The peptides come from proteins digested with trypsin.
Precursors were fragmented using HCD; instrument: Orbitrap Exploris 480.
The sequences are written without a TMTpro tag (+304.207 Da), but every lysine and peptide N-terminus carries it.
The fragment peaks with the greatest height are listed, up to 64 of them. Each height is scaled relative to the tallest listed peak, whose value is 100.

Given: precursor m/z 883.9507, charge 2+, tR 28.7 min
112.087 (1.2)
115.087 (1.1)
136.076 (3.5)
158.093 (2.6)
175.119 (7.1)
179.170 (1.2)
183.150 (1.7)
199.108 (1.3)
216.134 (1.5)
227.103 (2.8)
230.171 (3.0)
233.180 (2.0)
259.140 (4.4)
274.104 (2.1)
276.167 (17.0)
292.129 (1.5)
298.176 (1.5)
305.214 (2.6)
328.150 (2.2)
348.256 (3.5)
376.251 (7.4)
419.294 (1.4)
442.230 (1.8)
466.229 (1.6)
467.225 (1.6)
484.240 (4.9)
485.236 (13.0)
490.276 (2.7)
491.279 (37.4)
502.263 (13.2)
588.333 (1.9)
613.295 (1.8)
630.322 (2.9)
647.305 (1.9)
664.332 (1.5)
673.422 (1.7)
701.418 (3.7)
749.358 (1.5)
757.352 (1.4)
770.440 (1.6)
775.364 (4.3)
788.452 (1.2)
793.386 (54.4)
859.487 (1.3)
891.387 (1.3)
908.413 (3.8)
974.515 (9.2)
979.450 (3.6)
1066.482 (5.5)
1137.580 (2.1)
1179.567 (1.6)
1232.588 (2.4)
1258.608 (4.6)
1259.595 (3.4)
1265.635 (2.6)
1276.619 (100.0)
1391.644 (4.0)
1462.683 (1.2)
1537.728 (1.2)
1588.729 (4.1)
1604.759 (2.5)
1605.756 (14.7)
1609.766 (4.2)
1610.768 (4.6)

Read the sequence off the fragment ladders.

Precursor m/z = 883.9507, charge = 2+, neutral mass = 1765.887 Da.

y-ion ladder, read starting at the C-terminus, from H2O plus a proton (19.018):
y1 175.119: +156.101 = R
y2 276.167: +101.048 = T
y4 502.263: +226.096 = a gap that fits E + P (order open)
y5 630.322: +128.059 = Q
y6 793.386: +163.064 = Y
y7 908.413: +115.027 = D
y8 979.450: +71.037 = A
y9 1066.482: +87.032 = S
y10 1179.567: +113.085 = L/I
y11 1276.619: +97.052 = P
y12 1391.644: +115.025 = D
Beyond the last y ion, up to the whole peptide (MH+): 375.25 = A with the terminal +304.21

Stepping through the b ions from the N-terminus, beginning from a proton (1.007):
b1 376.251: +375.244 = A with the terminal +304.21
b2 491.279: +115.028 = D
b3 588.333: +97.054 = P
b4 701.418: +113.085 = L/I
b5 788.452: +87.034 = S
b6 859.487: +71.035 = A
b7 974.515: +115.028 = D
b8 1137.580: +163.065 = Y
b9 1265.635: +128.055 = Q

Together the steps give ADPLSADYQ[226.096]TR, with each open stretch written as its mass. L stands for leucine or isoleucine, which have the same mass.

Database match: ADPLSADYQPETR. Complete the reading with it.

PE accounts for the 226.096 gap (calc. 226.095).
Calculated mass 1765.881 Da; observed 1765.887 Da.

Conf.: 99%
What each peak is: 112.087 R-NH3 immonium, 136.076 Y immonium, 158.093 y1-NH3, 175.119 y1, 199.108 PE-CO internal, 227.103 PE internal, 259.140 y2-NH3, 274.104 SAD internal, 276.167 y2, 292.129 YQ internal, 298.176 PLS internal, 305.214 intact tag, 328.150 PET internal, 348.256 a1, 376.251 b1, 484.240 PLSAD internal, 485.236 y4-NH3, 491.279 b2, 502.263 y4, 588.333 b3, 613.295 y5-NH3, 630.322 y5, 647.305 PLSADY internal, 673.422 a4, 701.418 b4, 770.440 b5-H2O, 788.452 b5, 793.386 y6, 859.487 b6, 891.387 y7-NH3, 908.413 y7, 974.515 b7, 979.450 y8, 1066.482 y9, 1137.580 b8, 1179.567 y10, 1258.608 y11-H2O, 1259.595 y11-NH3, 1265.635 b9, 1276.619 y11, 1391.644 y12